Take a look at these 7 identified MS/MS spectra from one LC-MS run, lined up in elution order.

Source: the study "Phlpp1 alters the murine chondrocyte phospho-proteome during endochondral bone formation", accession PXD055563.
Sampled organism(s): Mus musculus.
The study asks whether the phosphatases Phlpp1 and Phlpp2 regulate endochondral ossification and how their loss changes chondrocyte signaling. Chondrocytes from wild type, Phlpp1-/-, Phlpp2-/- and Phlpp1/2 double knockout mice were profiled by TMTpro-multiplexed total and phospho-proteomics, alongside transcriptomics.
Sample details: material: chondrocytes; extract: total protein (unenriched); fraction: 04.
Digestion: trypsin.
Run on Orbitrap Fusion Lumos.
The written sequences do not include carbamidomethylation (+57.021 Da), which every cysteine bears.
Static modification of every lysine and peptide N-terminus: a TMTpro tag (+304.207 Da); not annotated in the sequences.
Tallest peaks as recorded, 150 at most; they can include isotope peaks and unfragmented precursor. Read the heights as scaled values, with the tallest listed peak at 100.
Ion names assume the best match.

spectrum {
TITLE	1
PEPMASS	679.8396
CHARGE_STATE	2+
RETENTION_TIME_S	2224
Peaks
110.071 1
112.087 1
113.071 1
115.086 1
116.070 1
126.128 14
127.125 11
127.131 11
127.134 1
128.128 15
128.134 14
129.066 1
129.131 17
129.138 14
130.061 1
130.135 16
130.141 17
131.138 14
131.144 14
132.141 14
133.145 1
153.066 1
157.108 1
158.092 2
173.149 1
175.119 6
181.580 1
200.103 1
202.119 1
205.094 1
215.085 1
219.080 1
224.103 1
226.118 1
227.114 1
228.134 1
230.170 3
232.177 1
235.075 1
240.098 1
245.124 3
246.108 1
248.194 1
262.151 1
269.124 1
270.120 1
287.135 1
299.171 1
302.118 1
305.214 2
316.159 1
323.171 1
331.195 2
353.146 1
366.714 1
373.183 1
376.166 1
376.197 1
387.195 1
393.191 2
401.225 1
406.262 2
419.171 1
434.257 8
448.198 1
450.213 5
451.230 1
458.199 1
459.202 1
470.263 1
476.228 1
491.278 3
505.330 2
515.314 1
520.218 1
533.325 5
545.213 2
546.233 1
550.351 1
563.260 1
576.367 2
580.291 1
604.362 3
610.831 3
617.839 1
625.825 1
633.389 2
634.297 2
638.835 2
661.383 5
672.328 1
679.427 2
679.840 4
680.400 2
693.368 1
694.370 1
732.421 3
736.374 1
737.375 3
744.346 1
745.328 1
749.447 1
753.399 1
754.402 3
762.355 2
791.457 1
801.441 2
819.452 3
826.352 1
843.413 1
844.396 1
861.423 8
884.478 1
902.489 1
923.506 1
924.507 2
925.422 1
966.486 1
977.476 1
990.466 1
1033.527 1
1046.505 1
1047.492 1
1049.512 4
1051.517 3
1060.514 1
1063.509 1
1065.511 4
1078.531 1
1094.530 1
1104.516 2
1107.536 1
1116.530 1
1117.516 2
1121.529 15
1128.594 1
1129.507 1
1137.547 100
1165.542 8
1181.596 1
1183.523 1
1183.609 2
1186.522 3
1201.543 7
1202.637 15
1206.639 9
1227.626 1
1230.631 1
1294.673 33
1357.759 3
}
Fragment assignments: 175.119 y1 | 262.151 y2 | 393.191 y3 | 826.352 y7 | 925.422 y8 | 434.257 b1 | 533.325 b2 | 661.383 b3 | 732.421 b4 | 819.452 b5 | 966.486 b6 | 157.108 y1-H2O | 158.092 y1-NH3 | 245.124 y2-NH3 | 376.166 y3-NH3 | 476.228 y4-CH4SO | 563.260 y5-CH4SO | 634.297 y6-CH4SO | 762.355 y7-CH4SO | 861.423 y8-CH4SO | 515.314 b2-H2O | 801.441 b5-H2O | 902.489 b6-CH4SO | 1033.527 b7-CH4SO | 406.262 a1 | 505.330 a2 | 633.389 a3 | 791.457 a5 | 679.840 prec 2+ | 112.087 imm(R-NH3) | 305.214 whole tag | 126.128 reporter | 127.125 reporter | 127.131 reporter | 127.134 reporter | 128.128 reporter | 128.134 reporter | 129.131 reporter | 129.138 reporter | 130.135 reporter | 130.141 reporter | 131.138 reporter | 131.144 reporter | 132.141 reporter | 133.145 reporter
Candidate: EVQASM[Oxidation]MSR - fairly high
Modifications: oxidation on M6
Monoisotopic mass: 1357.6655 Da
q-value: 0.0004
Source protein: Cytoskeleton-associated protein 4 (Ckap4, Q8BMK4)
Precursor neutral mass: 1357.665 Da

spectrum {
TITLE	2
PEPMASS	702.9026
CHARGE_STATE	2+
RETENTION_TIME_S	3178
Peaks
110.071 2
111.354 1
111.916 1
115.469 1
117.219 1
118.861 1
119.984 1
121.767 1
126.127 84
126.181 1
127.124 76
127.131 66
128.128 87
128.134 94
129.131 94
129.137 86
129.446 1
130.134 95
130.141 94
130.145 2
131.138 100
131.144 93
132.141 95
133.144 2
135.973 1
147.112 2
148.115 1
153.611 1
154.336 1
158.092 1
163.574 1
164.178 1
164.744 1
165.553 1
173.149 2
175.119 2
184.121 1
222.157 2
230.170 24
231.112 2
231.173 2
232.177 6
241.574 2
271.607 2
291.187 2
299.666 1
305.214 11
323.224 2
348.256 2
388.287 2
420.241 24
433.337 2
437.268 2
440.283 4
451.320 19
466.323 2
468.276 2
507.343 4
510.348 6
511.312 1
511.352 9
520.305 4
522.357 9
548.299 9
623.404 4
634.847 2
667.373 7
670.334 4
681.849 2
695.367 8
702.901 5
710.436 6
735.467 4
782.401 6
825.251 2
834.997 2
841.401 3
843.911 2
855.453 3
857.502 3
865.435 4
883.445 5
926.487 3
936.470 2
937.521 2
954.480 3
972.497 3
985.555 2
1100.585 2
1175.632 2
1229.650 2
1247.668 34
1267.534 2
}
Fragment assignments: 451.320 y1 | 522.357 y2 | 623.404 y3 | 710.436 y4 | 857.502 y5 | 985.555 y6 | 420.241 b1 | 548.299 b2 | 695.367 b3 | 782.401 b4 | 883.445 b5 | 954.480 b6 | 865.435 b5-H2O | 936.470 b6-H2O | 520.305 a2 | 667.373 a3 | 855.453 a5 | 926.487 a6 | 702.901 prec 2+ | 305.214 whole tag | 126.127 reporter | 127.124 reporter | 127.131 reporter | 128.128 reporter | 128.134 reporter | 129.131 reporter | 129.137 reporter | 130.134 reporter | 130.141 reporter | 130.145 reporter | 131.138 reporter | 131.144 reporter | 132.141 reporter | 133.144 reporter
Candidate: DQFSTAK - high
Modifications: only the fixed ones
Monoisotopic mass: 1403.7906 Da
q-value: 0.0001
Source protein: Tetratricopeptide repeat protein 27 (Ttc27, Q8CD92)
Precursor neutral mass: 1403.791 Da

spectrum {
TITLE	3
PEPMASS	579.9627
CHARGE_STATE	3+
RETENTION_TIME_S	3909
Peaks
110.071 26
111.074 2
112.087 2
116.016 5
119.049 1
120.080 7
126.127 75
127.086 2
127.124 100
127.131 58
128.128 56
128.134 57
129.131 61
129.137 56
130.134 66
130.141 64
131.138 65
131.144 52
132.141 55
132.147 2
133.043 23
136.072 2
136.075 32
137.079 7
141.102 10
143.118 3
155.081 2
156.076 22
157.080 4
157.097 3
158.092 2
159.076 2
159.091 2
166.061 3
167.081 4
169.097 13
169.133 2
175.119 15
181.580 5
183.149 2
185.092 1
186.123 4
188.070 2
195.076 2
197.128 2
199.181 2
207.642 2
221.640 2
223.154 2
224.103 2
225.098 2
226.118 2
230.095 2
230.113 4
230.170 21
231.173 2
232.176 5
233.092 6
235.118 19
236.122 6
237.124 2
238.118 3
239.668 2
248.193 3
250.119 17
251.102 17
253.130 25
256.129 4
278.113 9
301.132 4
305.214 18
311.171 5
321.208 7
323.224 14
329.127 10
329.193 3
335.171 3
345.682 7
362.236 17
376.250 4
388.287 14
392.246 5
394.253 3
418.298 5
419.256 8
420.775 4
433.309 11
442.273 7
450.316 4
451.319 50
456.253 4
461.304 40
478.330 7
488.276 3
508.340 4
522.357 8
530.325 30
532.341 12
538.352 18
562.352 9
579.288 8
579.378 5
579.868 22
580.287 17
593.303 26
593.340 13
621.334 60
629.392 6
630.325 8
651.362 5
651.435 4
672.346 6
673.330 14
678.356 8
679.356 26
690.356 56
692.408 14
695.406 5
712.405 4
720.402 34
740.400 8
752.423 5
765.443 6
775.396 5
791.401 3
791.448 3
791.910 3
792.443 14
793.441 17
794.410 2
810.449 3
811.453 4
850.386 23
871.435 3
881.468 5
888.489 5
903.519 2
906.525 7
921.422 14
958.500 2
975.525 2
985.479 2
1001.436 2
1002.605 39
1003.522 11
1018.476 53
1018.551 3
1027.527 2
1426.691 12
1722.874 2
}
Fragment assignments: 175.119 y1 | 593.303 y5 | 690.356 y6 | 345.682 y6 2+ | 850.386 y7 | 921.422 y8 | 1018.476 y9 | 362.236 b1 | 461.304 b2 | 621.334 b3 | 720.402 b4 | 888.489 b6 | 158.092 y1-NH3 | 672.346 y6-H2O | 673.330 y6-NH3 | 433.309 a2 | 593.340 a3 | 692.408 a4 | 238.118 internal-PGT-H2O | 256.129 internal-PGT | 329.127 internal-PAC | 112.087 imm(R-NH3) | 133.043 imm(C(cam)) | 136.075 imm(Y) | 305.214 whole tag | 126.127 reporter | 127.124 reporter | 127.131 reporter | 128.128 reporter | 128.134 reporter | 129.131 reporter | 129.137 reporter | 130.134 reporter | 130.141 reporter | 131.138 reporter | 131.144 reporter | 132.141 reporter | 132.147 reporter | 137.079 imm(Y) isotope
Candidate: GVCVPACPPGTYR - high
Modifications: only the fixed ones
Monoisotopic mass: 1736.8663 Da
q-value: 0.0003
Source protein: Insulin-like growth factor 1 receptor (Igf1r, Q60751)
Precursor neutral mass: 1736.866 Da

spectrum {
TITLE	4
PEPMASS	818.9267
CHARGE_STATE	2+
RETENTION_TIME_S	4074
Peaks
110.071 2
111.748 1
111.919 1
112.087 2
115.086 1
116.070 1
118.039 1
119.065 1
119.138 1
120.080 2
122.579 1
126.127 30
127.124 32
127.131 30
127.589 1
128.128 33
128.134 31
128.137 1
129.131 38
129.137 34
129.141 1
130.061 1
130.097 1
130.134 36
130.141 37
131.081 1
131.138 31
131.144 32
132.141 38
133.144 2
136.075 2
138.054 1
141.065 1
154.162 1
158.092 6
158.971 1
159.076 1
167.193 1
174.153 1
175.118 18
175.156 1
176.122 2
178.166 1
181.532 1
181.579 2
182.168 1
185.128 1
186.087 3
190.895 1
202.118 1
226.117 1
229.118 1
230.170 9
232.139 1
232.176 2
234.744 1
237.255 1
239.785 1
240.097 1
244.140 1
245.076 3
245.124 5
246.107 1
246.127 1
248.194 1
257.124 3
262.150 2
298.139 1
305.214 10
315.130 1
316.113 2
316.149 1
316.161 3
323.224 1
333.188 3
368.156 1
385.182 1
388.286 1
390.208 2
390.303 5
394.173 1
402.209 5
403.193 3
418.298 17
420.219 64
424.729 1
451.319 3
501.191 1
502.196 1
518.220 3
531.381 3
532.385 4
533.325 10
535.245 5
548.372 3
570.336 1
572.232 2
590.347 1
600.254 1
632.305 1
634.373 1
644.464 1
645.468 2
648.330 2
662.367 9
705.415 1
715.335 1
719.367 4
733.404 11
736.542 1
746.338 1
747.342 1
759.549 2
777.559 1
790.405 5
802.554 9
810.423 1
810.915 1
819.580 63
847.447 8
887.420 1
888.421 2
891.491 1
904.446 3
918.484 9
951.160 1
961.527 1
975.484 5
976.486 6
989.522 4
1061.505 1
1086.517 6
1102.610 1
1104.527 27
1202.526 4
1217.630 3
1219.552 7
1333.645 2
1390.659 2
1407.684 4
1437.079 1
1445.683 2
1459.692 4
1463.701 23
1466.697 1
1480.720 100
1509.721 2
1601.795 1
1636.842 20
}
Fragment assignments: 175.118 y1 | 262.150 y2 | 333.188 y3 | 420.219 y4 | 535.245 y5 | 648.330 y6 | 719.367 y7 | 790.405 y8 | 904.446 y9 | 975.484 y10 | 1104.527 y11 | 1219.552 y12 | 418.298 b1 | 533.325 b2 | 662.367 b3 | 733.404 b4 | 847.447 b5 | 918.484 b6 | 989.522 b7 | 1102.610 b8 | 1217.630 b9 | 158.092 y1-NH3 | 244.140 y2-H2O | 245.124 y2-NH3 | 316.161 y3-NH3 | 402.209 y4-H2O | 403.193 y4-NH3 | 518.220 y5-NH3 | 887.420 y9-NH3 | 1086.517 y11-H2O | 1202.526 y12-NH3 | 390.303 a1 | 634.373 a3 | 961.527 a7 | 1636.842 prec | 131.081 internal-SA-CO | 141.065 internal-SA-H2O | 159.076 internal-SA | 185.128 internal-AL | 186.087 internal-AN | 229.118 internal-LD | 245.076 internal-DE | 246.107 internal-SAS | 257.124 internal-ANA | 298.139 internal-LDS-H2O | 315.130 internal-EAN | 316.113 internal-DEA | 316.149 internal-LDS | 112.087 imm(R-NH3) | 305.214 whole tag | 126.127 reporter | 127.124 reporter | 127.131 reporter | 128.128 reporter | 128.134 reporter | 128.137 reporter | 129.131 reporter | 129.137 reporter | 129.141 reporter | 130.134 reporter | 130.141 reporter | 131.138 reporter | 131.144 reporter | 132.141 reporter | 133.144 reporter | 176.122 y1 isotope | 246.127 y2-NH3 isotope | 976.486 y10 isotope
Candidate: LDEANAALDSASR - high
Modifications: only the fixed ones
Monoisotopic mass: 1635.8389 Da
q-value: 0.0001
Source protein: Thyroid hormone receptor interactor 11 (Trip11, B2RY51)
Precursor neutral mass: 1635.839 Da

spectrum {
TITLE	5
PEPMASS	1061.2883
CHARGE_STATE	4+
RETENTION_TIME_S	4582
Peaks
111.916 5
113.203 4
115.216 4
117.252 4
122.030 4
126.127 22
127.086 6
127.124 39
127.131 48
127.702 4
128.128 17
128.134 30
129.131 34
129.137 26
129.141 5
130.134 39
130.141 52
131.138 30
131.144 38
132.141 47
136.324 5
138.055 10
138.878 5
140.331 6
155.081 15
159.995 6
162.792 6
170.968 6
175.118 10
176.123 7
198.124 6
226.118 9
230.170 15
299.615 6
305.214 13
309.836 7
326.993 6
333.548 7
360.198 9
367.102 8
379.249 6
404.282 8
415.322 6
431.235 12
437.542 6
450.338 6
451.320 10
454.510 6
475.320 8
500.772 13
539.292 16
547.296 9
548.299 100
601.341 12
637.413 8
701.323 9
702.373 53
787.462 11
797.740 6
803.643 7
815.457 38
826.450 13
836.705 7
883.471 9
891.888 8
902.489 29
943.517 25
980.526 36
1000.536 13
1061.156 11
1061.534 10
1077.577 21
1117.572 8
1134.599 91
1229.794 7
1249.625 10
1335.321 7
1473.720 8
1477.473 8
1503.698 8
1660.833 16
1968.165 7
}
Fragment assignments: 175.118 y1 | 360.198 y3 | 431.235 y4 | 601.341 y6 | 826.450 y8 | 883.471 y9 | 980.526 y10 | 1077.577 y11 | 539.292 y11 2+ | 1134.599 y12 | 1249.625 y13 | 1660.833 y18 | 1473.720 y28 2+ | 548.299 b3 | 702.373 b5 | 815.457 b6 | 943.517 b7 | 1000.536 b8 | 1117.572 y12-NH3 | 787.462 a6 | 127.086 internal-PG-CO | 155.081 internal-PG | 198.124 internal-PQ-CO | 226.118 internal-PQ | 902.489 internal-PGEKGE | 305.214 whole tag | 126.127 reporter | 127.124 reporter | 127.131 reporter | 128.128 reporter | 128.134 reporter | 129.131 reporter | 129.137 reporter | 129.141 reporter | 130.134 reporter | 130.141 reporter | 131.138 reporter | 131.144 reporter | 132.141 reporter
Candidate: AGDPGLQGPAGAPGEKGEPGDDGPSGLDGPPGPQGLAGQR - fairly high
Modifications: only the fixed ones
Monoisotopic mass: 4241.1234 Da
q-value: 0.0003
Source protein: Collagen alpha-1(II) chain (Col2a1, P28481)
Precursor neutral mass: 4241.124 Da

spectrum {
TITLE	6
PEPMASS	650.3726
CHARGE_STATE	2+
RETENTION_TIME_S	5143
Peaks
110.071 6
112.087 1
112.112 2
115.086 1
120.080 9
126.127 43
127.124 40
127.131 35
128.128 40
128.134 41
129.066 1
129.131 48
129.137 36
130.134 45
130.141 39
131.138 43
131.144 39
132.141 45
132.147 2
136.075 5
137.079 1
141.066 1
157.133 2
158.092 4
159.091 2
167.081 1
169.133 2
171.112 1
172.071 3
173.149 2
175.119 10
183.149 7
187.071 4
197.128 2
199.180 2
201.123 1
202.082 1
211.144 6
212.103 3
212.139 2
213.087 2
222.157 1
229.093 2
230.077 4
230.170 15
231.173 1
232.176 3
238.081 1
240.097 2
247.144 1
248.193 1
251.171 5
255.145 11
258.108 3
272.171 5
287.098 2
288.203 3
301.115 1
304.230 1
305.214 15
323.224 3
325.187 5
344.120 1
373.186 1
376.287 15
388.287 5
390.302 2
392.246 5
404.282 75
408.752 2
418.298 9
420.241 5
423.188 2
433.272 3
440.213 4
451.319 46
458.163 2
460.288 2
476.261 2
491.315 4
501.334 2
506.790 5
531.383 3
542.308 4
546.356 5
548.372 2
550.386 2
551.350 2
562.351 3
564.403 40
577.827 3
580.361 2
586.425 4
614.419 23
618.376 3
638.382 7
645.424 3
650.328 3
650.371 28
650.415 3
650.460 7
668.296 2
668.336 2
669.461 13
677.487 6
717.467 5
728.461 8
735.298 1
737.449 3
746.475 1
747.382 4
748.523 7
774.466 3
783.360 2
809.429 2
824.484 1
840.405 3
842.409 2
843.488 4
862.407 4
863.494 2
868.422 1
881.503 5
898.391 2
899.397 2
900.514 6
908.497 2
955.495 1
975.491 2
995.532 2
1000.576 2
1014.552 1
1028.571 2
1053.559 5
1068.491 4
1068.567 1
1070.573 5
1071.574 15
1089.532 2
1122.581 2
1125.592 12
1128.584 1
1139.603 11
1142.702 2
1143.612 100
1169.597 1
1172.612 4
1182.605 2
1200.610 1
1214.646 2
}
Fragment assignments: 175.119 y1 | 272.171 y2 | 476.261 y4 | 809.429 y7 | 908.497 y8 | 392.246 b1 | 491.315 b2 | 638.382 b3 | 737.449 b4 | 824.484 b5 | 881.503 b6 | 1028.571 b7 | 158.092 y1-NH3 | 255.145 y2-NH3 | 863.494 b6-H2O | 1000.576 a7 | 650.371 prec 2+ | 112.087 imm(R-NH3) | 120.080 imm(F) | 305.214 whole tag | 126.127 reporter | 127.124 reporter | 127.131 reporter | 128.128 reporter | 128.134 reporter | 129.131 reporter | 129.137 reporter | 130.134 reporter | 130.141 reporter | 131.138 reporter | 131.144 reporter | 132.141 reporter | 132.147 reporter
Candidate: SVFVSGFPR - fairly high
Modifications: only the fixed ones
Monoisotopic mass: 1298.7308 Da
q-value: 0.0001
Source protein: Speckle targeted PIP5K1A-regulated poly(A) polymerase (Tut1, Q8R3F9)
Precursor neutral mass: 1298.731 Da
Further peaks fit a co-eluting peptide: VPINDGNGEAILK/3 at m/z 650.05, with 451.319 y1 | 501.334 b2 | 564.403 y2 | 614.419 b3 | 677.487 y3 | 728.461 b4 | 748.523 y4 | 843.488 b5 | 900.514 b6 | 1014.552 b7 | 1071.574 b8 | 1200.610 b9

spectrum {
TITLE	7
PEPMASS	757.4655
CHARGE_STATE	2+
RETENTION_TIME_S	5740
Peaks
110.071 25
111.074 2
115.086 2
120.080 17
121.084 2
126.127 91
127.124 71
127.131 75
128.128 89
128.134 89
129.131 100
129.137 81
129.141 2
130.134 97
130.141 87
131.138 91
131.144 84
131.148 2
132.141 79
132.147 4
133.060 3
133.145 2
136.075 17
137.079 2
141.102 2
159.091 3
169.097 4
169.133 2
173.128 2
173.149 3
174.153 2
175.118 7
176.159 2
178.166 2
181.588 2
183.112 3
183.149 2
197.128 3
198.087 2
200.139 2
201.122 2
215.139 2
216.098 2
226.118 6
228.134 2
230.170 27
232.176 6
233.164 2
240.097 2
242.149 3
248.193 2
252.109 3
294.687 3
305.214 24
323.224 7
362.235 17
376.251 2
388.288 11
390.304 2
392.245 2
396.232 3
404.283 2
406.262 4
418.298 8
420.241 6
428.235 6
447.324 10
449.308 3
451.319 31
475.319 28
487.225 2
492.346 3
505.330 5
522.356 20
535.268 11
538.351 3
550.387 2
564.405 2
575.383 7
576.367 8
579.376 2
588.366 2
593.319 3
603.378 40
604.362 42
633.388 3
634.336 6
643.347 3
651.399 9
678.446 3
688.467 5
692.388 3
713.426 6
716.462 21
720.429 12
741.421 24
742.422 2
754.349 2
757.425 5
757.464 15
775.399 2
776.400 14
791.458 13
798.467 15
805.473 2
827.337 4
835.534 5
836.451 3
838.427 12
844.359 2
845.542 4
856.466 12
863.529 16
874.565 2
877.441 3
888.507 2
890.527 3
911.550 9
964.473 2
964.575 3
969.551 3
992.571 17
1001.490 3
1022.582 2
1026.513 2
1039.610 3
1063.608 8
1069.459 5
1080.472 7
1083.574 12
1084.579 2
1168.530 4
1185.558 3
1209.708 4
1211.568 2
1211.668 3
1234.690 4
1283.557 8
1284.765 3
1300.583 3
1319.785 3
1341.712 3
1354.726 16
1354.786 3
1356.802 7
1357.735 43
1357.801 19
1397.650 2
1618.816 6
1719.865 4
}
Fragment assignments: 451.319 y1 | 522.356 y2 | 651.399 y3 | 798.467 y4 | 911.550 y5 | 1039.610 y6 | 362.235 b1 | 475.319 b2 | 603.378 b3 | 716.462 b4 | 863.529 b5 | 992.571 b6 | 1063.608 b7 | 505.330 y2-NH3 | 633.388 y3-H2O | 1022.582 y6-NH3 | 447.324 a2 | 575.383 a3 | 688.467 a4 | 835.534 a5 | 964.575 a6 | 757.464 prec 2+ | 120.080 imm(F) | 305.214 whole tag | 126.127 reporter | 127.124 reporter | 127.131 reporter | 128.128 reporter | 128.134 reporter | 129.131 reporter | 129.137 reporter | 129.141 reporter | 130.134 reporter | 130.141 reporter | 131.138 reporter | 131.144 reporter | 131.148 reporter | 132.141 reporter | 132.147 reporter | 133.145 reporter | 121.084 imm(F) isotope
Candidate: GLQLFEAK - high
Modifications: only the fixed ones
Monoisotopic mass: 1512.9161 Da
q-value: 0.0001
Source protein: Pleckstrin homology-like domain family A member 3 (Phlda3, Q9WV95)
Precursor neutral mass: 1512.916 Da